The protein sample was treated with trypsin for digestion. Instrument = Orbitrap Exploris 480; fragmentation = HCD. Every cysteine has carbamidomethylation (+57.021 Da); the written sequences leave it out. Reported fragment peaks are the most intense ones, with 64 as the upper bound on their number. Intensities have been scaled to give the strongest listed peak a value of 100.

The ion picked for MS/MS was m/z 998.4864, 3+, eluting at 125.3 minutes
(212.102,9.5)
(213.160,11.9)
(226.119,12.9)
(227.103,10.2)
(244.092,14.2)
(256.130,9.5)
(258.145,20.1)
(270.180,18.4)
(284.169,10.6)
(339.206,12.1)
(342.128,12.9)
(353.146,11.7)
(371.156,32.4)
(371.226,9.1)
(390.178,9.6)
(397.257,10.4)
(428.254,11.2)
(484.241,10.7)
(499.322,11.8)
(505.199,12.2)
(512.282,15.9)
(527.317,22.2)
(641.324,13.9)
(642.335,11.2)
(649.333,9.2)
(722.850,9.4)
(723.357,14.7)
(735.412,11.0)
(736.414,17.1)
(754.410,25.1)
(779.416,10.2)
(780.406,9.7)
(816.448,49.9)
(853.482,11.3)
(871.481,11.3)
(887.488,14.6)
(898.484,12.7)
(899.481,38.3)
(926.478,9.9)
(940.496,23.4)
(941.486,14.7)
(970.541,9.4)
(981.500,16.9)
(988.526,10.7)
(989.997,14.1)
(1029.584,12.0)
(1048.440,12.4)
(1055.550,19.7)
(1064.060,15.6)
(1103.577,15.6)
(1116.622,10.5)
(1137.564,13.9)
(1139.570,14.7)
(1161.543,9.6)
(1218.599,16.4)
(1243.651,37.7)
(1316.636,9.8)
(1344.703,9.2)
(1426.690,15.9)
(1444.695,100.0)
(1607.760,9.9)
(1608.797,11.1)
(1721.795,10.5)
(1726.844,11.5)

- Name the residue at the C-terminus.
  K = lysine.

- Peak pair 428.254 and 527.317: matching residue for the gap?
  Subtraction gives 99.063, which matches the residue mass of valine (V) (99.068).

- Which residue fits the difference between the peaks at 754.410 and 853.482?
  The spacing comes out at 99.072. That corresponds to valine (V), residue mass 99.068.

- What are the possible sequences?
  * LGVTGVIDAGGGFQNYPEDYSVIEDLHK [high]

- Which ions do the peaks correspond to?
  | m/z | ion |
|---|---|
| 244.092 | int(DAG) |
| 258.145 | int(GVT) |
| 270.180 | b3 |
| 284.169 | y2 |
| 342.128 | int(PED) |
| 371.226 | b4 |
| 390.178 | int(FQN) |
| 397.257 | y3 |
| 428.254 | b5 |
| 499.322 | a6 |
| 512.282 | y4 |
| 527.317 | b6 |
| 641.324 | y5 |
| 722.850 | y12^2+ |
| 723.357 | y12^2+ 13C |
| 754.410 | y6 |
| 853.482 | y7 |
| 940.496 | b11 |
| 1103.577 | y9 |
| 1218.599 | y10 |
| 1426.690 | y12-H2O |
| 1444.695 | y12 |
| 1607.760 | y13 |
| 1721.795 | y14 |

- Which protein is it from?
  Amidohydrolase 3 domain-containing protein (Rmet_5313, Q1LCF4), residues 225 to 252.